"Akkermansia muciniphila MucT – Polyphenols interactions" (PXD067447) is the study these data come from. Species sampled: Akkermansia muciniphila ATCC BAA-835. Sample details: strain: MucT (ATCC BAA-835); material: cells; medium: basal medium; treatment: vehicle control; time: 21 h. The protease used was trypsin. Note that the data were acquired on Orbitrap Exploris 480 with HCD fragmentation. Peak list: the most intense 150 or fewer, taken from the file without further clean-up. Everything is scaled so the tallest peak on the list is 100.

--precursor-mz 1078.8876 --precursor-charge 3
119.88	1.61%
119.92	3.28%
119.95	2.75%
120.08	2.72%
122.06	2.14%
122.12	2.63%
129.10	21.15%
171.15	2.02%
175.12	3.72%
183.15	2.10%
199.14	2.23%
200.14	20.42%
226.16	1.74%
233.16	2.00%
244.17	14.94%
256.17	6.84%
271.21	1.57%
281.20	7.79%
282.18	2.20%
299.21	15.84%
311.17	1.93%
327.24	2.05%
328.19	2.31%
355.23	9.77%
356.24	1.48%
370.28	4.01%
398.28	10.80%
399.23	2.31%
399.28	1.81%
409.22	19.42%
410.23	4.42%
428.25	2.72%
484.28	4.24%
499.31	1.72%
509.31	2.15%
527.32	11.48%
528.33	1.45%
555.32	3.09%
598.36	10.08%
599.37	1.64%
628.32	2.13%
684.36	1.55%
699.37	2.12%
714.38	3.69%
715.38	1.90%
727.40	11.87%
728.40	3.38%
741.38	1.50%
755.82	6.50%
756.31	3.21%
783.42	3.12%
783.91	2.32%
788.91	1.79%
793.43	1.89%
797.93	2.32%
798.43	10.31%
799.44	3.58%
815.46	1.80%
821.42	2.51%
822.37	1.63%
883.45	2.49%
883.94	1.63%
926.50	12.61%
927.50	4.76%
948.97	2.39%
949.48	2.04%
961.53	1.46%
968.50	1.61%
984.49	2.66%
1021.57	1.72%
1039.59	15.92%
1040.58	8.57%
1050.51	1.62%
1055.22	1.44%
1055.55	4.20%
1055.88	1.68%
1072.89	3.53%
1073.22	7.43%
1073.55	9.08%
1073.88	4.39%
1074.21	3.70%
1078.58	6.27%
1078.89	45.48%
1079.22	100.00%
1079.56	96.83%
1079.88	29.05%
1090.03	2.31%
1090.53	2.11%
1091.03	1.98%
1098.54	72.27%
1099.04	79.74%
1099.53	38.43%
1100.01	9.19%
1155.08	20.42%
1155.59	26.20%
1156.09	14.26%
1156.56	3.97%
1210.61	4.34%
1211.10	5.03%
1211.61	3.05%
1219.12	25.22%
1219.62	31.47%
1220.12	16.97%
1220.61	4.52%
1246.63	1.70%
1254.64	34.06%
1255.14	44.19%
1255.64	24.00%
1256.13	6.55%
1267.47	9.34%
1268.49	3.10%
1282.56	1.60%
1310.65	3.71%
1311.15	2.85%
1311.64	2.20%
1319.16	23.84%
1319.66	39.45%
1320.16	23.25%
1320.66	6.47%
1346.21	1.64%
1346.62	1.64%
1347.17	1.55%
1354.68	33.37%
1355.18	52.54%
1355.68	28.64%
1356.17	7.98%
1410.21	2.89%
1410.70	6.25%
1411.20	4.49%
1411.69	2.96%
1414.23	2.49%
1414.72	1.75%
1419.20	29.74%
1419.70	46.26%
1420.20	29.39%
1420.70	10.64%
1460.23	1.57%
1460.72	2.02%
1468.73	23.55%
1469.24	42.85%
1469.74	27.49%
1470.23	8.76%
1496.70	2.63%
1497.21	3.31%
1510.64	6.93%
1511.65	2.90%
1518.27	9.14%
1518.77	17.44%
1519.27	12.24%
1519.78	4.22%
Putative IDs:
1. AKVVEAEAQIPMAMAEAFRNGNLGVLDYAR (99%)
Error: +2.6 ppm; Bond coverage: 16 of 29; Precursor neutral mass: 3233.641 Da; Stretches of unproven order: A1-K2, P11-M12, A15-E16, A17-L23, G24-D27, Y28-A29
Annotated peaks:
120.08 Imm-F
171.15 int(VV-CO)
175.12 y1
199.14 int(VV)
200.14 b2
271.21 a3
281.20 b3-H2O
282.18 b3-NH3
299.21 b3
327.24 int(KVV)
328.19 int(VVE)
370.28 a4
398.28 b4
399.23 int(VVEA)
399.28 b4 iso1
409.22 y3
509.31 b5-H2O
527.32 b5
528.33 b5 iso1
598.36 b6
727.40 b7
728.40 b7 iso1
783.42 y14++
783.91 y14++ iso1
793.43 y7
798.43 b8
799.44 b8 iso1
883.45 y16++
883.94 y16++ iso1
926.50 b9
927.50 b9 iso1
948.97 y17++
949.48 y17++ iso1
984.49 y18++
1021.57 b10-H2O
1039.59 b10
1040.58 b10 iso1
1072.89 parent-H2O+++
1073.22 parent-H2O+++ iso1
1073.55 parent-H2O+++ iso2
1073.88 parent-H2O+++ iso3
1078.89 parent+++
1079.22 parent+++ iso1
1079.56 parent+++ iso2
1079.88 parent+++ iso3
1090.03 y20-NH3++
1090.53 y20-NH3++ iso1
1091.03 y20-NH3++ iso2
1098.54 y20++
1099.04 y20++ iso1
1155.08 y21++
1155.59 y21++ iso1
1156.09 y21++ iso2
1156.56 b22-NH3++
1210.61 y22-NH3++
1211.10 y22-NH3++ iso1
1211.61 y22-NH3++ iso2
1219.12 y22++
1219.62 y22++ iso1
1220.12 y22++ iso2
1220.61 y22++ iso3
1254.64 y23++
1255.14 y23++ iso1
1255.64 y23++ iso2
1256.13 y23++ iso3
1310.65 y24-NH3++
1311.15 y24-NH3++ iso1
1319.16 y24++
1319.66 y24++ iso1
1320.16 y24++ iso2
1320.66 y24++ iso3
1354.68 y25++
1355.18 y25++ iso1
1355.68 y25++ iso2
1356.17 y25++ iso3
1410.21 y26-H2O++
1410.70 y26-NH3++
1411.20 y26-NH3++ iso1
1411.69 y26-NH3++ iso2
1419.20 y26++
1419.70 y26++ iso1
1420.20 y26++ iso2
1420.70 y26++ iso3
1460.23 y27-NH3++
1460.72 y27-NH3++ iso1
1468.73 y27++
1469.24 y27++ iso1
1469.74 y27++ iso2
1470.23 y27++ iso3
1518.27 y28++
1518.77 y28++ iso1
1519.27 y28++ iso2
1519.78 y28++ iso3